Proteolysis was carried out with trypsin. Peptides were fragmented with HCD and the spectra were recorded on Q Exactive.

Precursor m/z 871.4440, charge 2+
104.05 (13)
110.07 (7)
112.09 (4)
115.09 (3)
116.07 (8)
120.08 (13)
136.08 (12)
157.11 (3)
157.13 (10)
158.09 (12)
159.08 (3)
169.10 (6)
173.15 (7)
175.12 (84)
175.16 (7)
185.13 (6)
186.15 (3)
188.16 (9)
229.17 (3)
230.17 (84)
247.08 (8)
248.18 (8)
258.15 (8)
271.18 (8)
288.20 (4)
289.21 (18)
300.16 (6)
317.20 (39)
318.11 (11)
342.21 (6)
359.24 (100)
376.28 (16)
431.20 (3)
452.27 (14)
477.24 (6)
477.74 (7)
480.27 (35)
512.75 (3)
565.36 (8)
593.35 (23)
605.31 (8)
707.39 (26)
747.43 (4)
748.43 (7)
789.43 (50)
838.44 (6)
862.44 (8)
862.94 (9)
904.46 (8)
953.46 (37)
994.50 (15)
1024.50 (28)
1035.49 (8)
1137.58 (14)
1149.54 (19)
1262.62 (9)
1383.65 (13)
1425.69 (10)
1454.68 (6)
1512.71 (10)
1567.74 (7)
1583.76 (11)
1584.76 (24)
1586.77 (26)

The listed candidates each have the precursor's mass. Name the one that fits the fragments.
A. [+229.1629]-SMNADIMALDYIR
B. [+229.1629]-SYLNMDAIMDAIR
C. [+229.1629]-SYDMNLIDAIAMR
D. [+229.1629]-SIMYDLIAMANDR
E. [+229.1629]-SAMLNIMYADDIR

Best fit: B

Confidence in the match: 0.99
Ion assignments: 104.05 is imm. M | 112.09 is imm. R-NH3 | 136.08 is imm. Y | 157.11 is y1-H2O | 157.13 is int. AI-CO | 158.09 is y1-NH3 | 175.12 is y1 | 185.13 is int. AI | 230.17 is whole tag | 247.08 is int. MD | 271.18 is y2-NH3 | 288.20 is y2 | 289.21 is a1 | 300.16 is int. DAI | 317.20 is b1 | 318.11 is int. MDA | 342.21 is y3-NH3 | 359.24 is y3 | 431.20 is int. MDAI | 452.27 is a2 | 480.27 is b2 | 565.36 is a3 | 593.35 is b3 | 605.31 is y5 | 707.39 is b4 | 789.43 is y7 | 838.44 is b5 | 862.44 is p-H2O++ | 862.94 is p-NH3++ | 904.46 is y8 | 953.46 is b6 | 1024.50 is b7 | 1035.49 is y9 | 1137.58 is b8 | 1149.54 is y10 | 1262.62 is y11 | 1383.65 is b10 | 1425.69 is y12 | 1454.68 is b11